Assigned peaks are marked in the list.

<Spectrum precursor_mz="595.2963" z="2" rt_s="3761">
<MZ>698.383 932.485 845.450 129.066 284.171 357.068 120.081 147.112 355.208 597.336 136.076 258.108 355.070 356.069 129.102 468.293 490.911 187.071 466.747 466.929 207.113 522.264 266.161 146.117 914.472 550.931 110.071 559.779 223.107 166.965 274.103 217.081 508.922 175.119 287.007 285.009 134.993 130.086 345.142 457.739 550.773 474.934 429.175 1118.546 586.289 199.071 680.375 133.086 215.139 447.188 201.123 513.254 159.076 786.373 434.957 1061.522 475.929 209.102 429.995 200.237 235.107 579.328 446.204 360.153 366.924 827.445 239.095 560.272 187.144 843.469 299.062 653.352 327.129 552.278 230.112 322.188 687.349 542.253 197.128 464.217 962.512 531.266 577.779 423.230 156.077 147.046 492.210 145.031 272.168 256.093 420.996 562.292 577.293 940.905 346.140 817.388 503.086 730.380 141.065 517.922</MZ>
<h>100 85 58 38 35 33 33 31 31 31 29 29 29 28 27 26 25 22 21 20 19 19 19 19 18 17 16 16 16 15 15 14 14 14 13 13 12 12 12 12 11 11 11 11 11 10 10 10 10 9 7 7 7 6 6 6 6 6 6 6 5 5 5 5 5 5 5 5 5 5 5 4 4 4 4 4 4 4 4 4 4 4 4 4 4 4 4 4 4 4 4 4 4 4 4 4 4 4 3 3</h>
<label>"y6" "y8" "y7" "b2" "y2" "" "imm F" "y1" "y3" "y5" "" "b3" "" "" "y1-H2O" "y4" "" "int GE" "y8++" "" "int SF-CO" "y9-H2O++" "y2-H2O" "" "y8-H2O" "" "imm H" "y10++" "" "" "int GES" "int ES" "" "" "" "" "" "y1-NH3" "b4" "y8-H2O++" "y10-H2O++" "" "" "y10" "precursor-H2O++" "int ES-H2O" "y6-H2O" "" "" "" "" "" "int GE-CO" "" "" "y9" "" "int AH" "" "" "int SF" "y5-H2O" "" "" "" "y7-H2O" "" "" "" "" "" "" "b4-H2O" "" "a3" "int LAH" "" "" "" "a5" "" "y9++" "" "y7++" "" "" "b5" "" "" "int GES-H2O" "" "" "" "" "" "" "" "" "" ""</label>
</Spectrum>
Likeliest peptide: AGESFTELAHK (prob. 0.99)
Elemental formula: C52H80N14O18
Theoretical neutral mass: 1188.5775 Da
Precursor mass error: +0.5 ppm
Bonds covered: 10 of 10
Species: Homo sapiens
Order not shown by the fragments: none

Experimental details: Species sampled: Homo sapiens. Digestion: trypsin. Frag. method: HCD.